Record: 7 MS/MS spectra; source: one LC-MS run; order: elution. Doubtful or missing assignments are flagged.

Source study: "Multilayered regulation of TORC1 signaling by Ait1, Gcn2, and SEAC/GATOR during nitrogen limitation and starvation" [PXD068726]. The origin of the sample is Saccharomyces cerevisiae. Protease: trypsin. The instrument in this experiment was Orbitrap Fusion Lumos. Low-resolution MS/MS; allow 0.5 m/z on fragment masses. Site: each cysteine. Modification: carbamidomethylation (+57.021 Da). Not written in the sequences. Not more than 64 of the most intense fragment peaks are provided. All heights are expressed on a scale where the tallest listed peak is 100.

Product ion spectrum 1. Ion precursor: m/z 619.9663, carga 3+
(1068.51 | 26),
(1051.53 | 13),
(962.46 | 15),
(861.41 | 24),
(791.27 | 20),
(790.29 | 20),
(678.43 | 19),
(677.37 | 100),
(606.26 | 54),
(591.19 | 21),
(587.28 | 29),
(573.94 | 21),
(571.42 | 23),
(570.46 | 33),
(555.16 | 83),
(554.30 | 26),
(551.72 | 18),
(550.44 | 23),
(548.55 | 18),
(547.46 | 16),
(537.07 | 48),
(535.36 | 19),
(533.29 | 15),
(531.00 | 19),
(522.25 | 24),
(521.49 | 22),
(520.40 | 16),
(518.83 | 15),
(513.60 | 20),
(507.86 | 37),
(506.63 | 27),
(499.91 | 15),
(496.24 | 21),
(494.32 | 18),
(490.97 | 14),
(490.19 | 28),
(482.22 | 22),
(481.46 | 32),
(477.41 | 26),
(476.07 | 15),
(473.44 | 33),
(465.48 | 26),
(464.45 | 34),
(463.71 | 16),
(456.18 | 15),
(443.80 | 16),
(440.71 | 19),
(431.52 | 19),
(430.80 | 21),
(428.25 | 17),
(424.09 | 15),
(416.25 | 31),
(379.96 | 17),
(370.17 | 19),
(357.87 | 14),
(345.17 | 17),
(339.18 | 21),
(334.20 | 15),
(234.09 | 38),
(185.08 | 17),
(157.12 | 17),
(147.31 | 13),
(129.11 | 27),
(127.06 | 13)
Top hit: QHNNNSNSTAIAATAESK
Reliability: high
PTMs: none; Elemental formula: C73H120N26O31; Precursor mass error: +8.5 ppm; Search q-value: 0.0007
Fragment ions: 129.11 -> y1-18 | 234.09 -> y2 | 339.18 -> y7(2+) or b6-18(2+) | 345.17 -> y3-18 | 431.52 -> y9(2+) | 481.46 -> y10(2+) | 490.19 -> b9-18(2+) | 494.32 -> b4 | 591.19 -> b11(2+) or b5-17 | 606.26 -> y6 | 677.37 -> y7 | 678.43 -> y7+i | 790.29 -> y8 | 791.27 -> b7-18 | 861.41 -> y9 | 962.46 -> y10 | 1068.51 -> b10

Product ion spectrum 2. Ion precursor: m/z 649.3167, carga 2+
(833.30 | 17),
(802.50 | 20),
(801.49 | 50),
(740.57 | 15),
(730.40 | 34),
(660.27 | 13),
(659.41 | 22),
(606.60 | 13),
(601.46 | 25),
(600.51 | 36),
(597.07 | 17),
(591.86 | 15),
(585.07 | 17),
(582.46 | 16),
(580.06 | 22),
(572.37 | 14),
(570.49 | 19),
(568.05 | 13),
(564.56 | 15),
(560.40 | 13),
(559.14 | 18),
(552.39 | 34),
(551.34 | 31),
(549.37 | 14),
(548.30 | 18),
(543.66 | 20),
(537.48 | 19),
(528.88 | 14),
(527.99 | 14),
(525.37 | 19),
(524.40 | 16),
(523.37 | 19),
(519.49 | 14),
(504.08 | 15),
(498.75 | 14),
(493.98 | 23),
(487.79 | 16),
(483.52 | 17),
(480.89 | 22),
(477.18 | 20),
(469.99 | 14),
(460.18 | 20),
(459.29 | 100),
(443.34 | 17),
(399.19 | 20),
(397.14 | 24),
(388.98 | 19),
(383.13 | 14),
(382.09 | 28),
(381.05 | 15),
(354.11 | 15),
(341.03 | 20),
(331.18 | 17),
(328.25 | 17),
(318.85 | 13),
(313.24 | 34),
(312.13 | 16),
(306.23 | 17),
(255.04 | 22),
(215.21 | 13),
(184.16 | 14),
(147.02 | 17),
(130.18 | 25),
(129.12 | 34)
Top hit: SGS(ph)NAAASLPSKK
Reliability: low
Competing matches: S(ph)GSNAAASLPSKK - low
Too few site-determining ions to place the modification firmly.
Fragment ions for the leading candidate: 129.12 -> y1-18 | 147.02 -> y1 | 312.13 -> b3 | 328.25 -> b4-98 | 399.19 -> b5-98 | 459.29 -> y4 | 460.18 -> y4+i | 493.98 -> y10(2+) | 568.05 -> b6 | 572.37 -> y5 | 600.51 -> prec-98(2+) | 659.41 -> y6 | 730.40 -> y7 | 801.49 -> y8 | 802.50 -> y8+i

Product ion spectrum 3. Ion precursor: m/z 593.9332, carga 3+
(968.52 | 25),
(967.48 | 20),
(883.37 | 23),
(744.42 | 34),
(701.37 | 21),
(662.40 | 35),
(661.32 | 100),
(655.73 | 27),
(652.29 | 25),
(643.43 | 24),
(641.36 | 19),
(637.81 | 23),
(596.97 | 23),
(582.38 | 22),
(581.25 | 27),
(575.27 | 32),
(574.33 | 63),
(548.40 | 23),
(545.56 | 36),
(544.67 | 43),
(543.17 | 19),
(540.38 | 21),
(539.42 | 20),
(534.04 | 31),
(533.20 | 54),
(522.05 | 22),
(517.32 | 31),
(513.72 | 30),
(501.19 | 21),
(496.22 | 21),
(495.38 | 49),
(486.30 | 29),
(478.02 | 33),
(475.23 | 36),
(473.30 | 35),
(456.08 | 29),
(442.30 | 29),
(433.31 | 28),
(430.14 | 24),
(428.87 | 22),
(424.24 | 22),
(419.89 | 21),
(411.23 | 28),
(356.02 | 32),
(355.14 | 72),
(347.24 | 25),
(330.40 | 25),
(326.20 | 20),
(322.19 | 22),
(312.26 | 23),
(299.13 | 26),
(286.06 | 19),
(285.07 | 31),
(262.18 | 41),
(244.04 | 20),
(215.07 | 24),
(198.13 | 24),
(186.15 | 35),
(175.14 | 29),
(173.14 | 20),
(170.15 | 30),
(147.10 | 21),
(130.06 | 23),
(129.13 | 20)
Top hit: RSS(ph)STGTGSAM(ox)SGGLATR
Reliability: very low
Competing matches: RSSS(ph)TGTGSAM(ox)SGGLATR - very low; RS(ph)SSTGTGSAM(ox)SGGLATR - very low; RSSSTGT(ph)GSAM(ox)SGGLATR - very low
Too few site-determining ions to place the modification firmly.
Fragment ions for the leading candidate: 129.13 -> a1 | 175.14 -> y1 | 244.04 -> b2 | 330.40 -> b7-98(2+) | 347.24 -> y3 | 411.23 -> b3 | 442.30 -> y4-18 or b9-18(2+) | 501.19 -> b5-98 | 517.32 -> y5 | 574.33 -> y6 | 581.25 -> b5-18 | 643.43 -> y7-18 | 661.32 -> y7 | 662.40 -> y7+i | 883.37 -> b9-18

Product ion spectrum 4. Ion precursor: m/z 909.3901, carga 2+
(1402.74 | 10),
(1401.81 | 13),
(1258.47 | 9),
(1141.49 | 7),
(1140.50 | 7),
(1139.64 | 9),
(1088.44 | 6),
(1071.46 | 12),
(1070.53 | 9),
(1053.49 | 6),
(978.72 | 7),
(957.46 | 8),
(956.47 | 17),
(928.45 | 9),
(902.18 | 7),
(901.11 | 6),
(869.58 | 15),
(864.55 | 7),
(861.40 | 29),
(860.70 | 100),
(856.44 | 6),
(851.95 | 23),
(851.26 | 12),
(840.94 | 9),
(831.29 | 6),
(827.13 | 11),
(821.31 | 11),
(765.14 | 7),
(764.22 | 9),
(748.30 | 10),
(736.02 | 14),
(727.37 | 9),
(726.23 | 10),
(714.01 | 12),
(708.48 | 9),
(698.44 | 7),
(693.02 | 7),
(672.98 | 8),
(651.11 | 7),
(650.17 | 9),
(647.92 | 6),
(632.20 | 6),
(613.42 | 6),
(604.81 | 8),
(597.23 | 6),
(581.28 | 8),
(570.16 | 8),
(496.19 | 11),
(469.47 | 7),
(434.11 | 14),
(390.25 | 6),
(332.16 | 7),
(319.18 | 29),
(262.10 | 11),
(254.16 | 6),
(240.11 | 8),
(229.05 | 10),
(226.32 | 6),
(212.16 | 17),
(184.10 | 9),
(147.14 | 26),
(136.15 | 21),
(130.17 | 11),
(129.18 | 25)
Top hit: RPLETETENS(ph)FDGDK
Reliability: high
PTMs: phosphorylation on S10; Elemental formula: C72H113N20O33P; Precursor mass error: +7.7 ppm; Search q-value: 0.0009
Fragment ions: 129.18 -> a1 | 147.14 -> y1 | 226.32 -> a2 | 254.16 -> b2 | 262.10 -> y2 | 319.18 -> y3 | 434.11 -> y4 | 496.19 -> b4 | 570.16 -> b10-98(2+) | 581.28 -> y5 | 597.23 -> b5 | 650.17 -> y6-98 | 698.44 -> a6 | 708.48 -> b6-18 | 726.23 -> b6 or y12(2+) | 748.30 -> y6 | 764.22 -> y7-98 | 831.29 -> y14(2+) | 860.70 -> prec-98(2+) | 928.45 -> a8 | 956.47 -> b8 | 957.46 -> b8+i | 1053.49 -> b9-17 | 1070.53 -> b9 | 1139.64 -> b10-98 | 1140.50 -> b10-98+i

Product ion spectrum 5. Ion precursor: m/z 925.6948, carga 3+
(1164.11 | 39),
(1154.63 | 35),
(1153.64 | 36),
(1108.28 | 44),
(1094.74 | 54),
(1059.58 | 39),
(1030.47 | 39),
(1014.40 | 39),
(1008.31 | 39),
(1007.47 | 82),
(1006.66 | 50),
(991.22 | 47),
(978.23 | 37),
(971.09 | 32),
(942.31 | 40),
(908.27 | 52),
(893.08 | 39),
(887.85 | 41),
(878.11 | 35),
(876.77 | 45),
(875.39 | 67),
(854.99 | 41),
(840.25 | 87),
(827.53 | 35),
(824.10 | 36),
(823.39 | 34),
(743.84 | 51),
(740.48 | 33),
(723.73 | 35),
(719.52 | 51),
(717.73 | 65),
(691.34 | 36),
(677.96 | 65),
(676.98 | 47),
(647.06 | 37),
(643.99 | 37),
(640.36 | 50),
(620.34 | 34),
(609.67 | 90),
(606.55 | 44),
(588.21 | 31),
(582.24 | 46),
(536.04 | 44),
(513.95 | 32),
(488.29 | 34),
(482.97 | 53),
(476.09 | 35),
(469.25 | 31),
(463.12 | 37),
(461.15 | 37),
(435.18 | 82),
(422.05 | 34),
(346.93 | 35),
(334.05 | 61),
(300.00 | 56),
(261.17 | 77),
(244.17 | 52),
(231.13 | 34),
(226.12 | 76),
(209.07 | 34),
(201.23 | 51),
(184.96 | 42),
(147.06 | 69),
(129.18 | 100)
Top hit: S(ph)YTEFDDNEDDDNKGDSASETVNK
Reliability: medium
Competing matches: SYT(ph)EFDDNEDDDNKGDSASETVNK - very low
Too few site-determining ions to place the modification firmly.
Fragment ions for the leading candidate: 147.06 -> y1 | 261.17 -> y2 | 461.15 -> y4 | 463.12 -> b4-98 | 740.48 -> y14(2+) | 840.25 -> b7-98 | 893.08 -> prec-98(3+) | 971.09 -> b16(2+) | 1007.47 -> y10 | 1008.31 -> y10+i | 1014.40 -> b17(2+) | 1108.28 -> y20(2+)

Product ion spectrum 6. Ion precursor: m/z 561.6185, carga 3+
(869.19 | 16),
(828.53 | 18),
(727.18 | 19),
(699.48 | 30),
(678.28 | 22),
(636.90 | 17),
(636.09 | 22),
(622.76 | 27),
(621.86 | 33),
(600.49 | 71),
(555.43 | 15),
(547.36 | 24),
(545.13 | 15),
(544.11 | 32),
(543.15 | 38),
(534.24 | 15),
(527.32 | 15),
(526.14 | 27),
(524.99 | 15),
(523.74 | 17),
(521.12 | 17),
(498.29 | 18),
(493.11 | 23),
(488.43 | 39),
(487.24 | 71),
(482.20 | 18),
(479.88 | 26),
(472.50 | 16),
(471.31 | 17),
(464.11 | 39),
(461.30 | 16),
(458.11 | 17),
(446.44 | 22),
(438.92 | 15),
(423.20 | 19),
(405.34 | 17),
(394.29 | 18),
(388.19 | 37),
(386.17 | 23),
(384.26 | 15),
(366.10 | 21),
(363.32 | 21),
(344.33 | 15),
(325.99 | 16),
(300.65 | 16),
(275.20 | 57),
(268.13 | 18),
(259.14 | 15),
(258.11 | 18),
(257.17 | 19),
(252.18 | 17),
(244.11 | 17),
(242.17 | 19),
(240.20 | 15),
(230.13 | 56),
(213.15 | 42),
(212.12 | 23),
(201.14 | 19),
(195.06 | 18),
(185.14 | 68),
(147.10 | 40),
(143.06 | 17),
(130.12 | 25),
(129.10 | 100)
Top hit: DNLSDT(ph)EEVIVIKK
Reliability: low
Competing matches: DNLS(ph)DTEEVIVIKK - low
Too few site-determining ions to place the modification firmly.
Fragment ions for the leading candidate: 129.10 -> y1-18 | 147.10 -> y1 | 212.12 -> b2-18 | 230.13 -> b2 | 257.17 -> y2-18 | 275.20 -> y2 | 388.19 -> y3 | 487.24 -> y4 | 493.11 -> b9-98(2+) or b8(2+) | 600.49 -> y5 | 621.86 -> y11-98(2+) | 699.48 -> y6 | 828.53 -> y7

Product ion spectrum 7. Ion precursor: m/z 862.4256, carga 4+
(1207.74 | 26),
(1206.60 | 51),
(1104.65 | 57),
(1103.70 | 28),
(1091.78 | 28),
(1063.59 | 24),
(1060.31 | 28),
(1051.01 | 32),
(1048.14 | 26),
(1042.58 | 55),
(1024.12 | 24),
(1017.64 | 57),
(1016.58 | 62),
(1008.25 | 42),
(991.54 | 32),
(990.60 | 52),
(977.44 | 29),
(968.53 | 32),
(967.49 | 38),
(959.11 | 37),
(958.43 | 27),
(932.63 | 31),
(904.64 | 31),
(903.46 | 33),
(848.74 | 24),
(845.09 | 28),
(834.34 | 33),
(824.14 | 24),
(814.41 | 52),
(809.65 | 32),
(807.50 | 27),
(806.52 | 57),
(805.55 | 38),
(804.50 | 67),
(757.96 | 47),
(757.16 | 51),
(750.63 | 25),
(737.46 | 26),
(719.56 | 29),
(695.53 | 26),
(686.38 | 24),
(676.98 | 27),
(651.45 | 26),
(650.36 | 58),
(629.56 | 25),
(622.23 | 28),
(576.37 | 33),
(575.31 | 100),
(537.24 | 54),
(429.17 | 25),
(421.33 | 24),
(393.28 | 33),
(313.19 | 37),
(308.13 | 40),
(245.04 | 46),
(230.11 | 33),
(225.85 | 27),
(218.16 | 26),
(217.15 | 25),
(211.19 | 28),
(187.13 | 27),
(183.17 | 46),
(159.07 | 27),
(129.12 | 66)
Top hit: TAQVHIPTENEANKS(ph)TDDPSQLSVTQPFIAK
Reliability: low
Competing matches: TAQVHIPTENEANKSTDDPS(ph)QLSVTQPFIAK - very low; TAQVHIPTENEANKST(ph)DDPSQLSVTQPFIAK - very low
Too few site-determining ions to place the modification firmly.
Fragment ions for the leading candidate: 129.12 -> y1-18 | 218.16 -> y2 | 313.19 -> y3-18 | 537.24 -> b5 | 575.31 -> y5 | 576.37 -> y5+i | 650.36 -> b6 | 651.45 -> b6+i | 686.38 -> y6-17 | 804.50 -> y7 | 805.55 -> y7+i | 903.46 -> y8 | 959.11 -> b17(2+) | 967.49 -> b18-98(2+) | 977.44 -> b9 | 990.60 -> y9 | 991.54 -> y9+i | 1063.59 -> a10 | 1103.70 -> y10